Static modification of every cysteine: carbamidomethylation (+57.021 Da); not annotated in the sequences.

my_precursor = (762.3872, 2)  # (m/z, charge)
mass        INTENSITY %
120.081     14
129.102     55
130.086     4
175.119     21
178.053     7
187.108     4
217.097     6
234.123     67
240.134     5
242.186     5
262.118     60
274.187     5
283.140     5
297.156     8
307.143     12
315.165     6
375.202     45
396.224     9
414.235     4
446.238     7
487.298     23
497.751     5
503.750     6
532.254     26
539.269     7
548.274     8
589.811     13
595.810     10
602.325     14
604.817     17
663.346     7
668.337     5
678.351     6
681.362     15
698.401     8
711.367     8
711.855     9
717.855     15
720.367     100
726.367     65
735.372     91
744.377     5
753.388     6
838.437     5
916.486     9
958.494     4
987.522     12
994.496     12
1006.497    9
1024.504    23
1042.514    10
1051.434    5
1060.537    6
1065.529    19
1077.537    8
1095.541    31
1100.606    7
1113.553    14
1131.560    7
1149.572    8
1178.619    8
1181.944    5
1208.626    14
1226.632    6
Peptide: NFLAGEK[Hex]DNVVR
Chance of being right: 0.90
PTMs: a hexose on K7
Theoretical neutral mass: 1522.7627 Da
Precursor error: -1.9 ppm
Bonds covered: 7 of 11
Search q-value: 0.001
Stretches of unproven order: N1-F2, G5-K7, N9-V10
Fragment annotation: 234.12 a2, 262.12 b2, 375.20 b3, 487.30 y4, 175.12 y1, 602.33 y5, 120.08 immonium F, 1149.57 y9, 1131.56 y9-H2O, 446.24 b4, 753.39 prec-H2O++, 274.19 y2

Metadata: The sample: organism: Glycine max; material: soybean protein isolate; extract: alkaline extraction, acid precipitation, soluble at pH 7.2, ultrafiltration 3 kDa. The digesting enzyme was trypsin. MS2 spectra: HCD, acquired on Orbitrap Exploris 480.